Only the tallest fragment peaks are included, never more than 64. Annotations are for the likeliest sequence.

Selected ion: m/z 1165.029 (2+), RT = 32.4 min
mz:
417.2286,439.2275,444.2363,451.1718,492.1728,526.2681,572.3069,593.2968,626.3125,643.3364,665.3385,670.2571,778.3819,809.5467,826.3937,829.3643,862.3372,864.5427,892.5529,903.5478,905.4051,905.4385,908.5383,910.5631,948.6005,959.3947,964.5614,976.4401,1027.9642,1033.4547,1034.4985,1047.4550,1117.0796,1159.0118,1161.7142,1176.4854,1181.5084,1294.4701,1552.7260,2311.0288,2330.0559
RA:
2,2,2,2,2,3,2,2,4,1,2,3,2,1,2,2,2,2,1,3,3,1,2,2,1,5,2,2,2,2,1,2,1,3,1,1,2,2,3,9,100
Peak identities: {"y(5)": 593.2968, "y(7) +NA": 778.3819, "y(9) +QQ": 1034.4985, "b(6)": 572.3069, "b(7) +A": 643.3364, "b(10) +SMD": 976.4401, "b(7)-NH3": 626.3125, "b(12)-H2O": 1176.4854}
Interpretation: QVSSAVASMDSMTQQNASMVKE (prob. 0.90)
Molecular formula: C92H157N27O37S3 | Theoretical neutral mass: 2328.0396 Da | Share of listed intensity explained: 8% | Measured neutral mass: 2328.043 Da | Termini: one end was not made by the enzyme | Order taken from the database: Q1-V6, S8-D10, S11-T13, N16-A17, S18-E22

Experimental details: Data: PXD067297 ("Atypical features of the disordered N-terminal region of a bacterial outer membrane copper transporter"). Organism of origin: Caulobacter vibrioides NA1000. The sample: strain: NA1000; medium: PYE. Digestion enzyme: trypsin. MS/MS acquired on timsTOF Pro.